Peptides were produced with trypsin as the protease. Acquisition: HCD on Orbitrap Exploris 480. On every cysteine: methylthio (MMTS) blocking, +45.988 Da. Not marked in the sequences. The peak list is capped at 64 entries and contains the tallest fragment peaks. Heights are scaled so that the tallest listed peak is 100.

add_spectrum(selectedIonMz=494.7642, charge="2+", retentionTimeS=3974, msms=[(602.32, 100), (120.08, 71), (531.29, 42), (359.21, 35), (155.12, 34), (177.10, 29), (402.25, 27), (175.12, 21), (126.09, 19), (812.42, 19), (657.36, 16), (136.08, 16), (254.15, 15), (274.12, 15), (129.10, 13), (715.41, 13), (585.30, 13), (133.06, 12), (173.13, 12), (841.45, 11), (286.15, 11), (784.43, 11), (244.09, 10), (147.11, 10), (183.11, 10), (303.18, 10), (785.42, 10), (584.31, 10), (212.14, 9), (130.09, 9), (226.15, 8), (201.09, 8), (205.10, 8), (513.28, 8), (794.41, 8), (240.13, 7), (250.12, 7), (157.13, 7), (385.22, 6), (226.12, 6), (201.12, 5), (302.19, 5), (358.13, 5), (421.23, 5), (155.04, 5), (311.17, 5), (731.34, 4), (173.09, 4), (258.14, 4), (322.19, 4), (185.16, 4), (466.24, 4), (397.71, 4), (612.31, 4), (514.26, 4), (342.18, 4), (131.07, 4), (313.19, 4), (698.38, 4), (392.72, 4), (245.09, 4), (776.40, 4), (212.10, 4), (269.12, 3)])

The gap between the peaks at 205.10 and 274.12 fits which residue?
The gap amounts to 69.02; the matching residue is serine (S) with dehydration at residue mass 69.02.

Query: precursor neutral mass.
It is 987.514 Da, since (m/z − 1.00728) × 2 gives that value.

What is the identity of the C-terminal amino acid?
It is arginine (R).

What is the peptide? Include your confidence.
GFS[Dehydrated]LAEVQR - 0.90

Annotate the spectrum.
[(175.12, "y1"), (303.18, "y2"), (402.25, "y3"), (531.29, "y4"), (602.32, "y5"), (715.41, "y6"), (784.43, "y7"), (392.72, "y7(2+)"), (205.10, "b2"), (274.12, "b3"), (286.15, "y2-NH3"), (385.22, "y3-NH3"), (513.28, "y4-H2O"), (514.26, "y4-NH3"), (584.31, "y5-H2O"), (585.30, "y5-NH3"), (698.38, "y6-NH3"), (177.10, "a2"), (155.12, "internal S[Dehydrated]L-CO"), (173.09, "internal AE-CO"), (183.11, "internal S[Dehydrated]L"), (201.09, "internal AE"), (254.15, "internal S[Dehydrated]LA"), (120.08, "immonium F")]

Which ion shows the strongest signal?
Assignment for m/z 602.32: y5, i.e. the last 5 residues (AEVQR), charge 1+.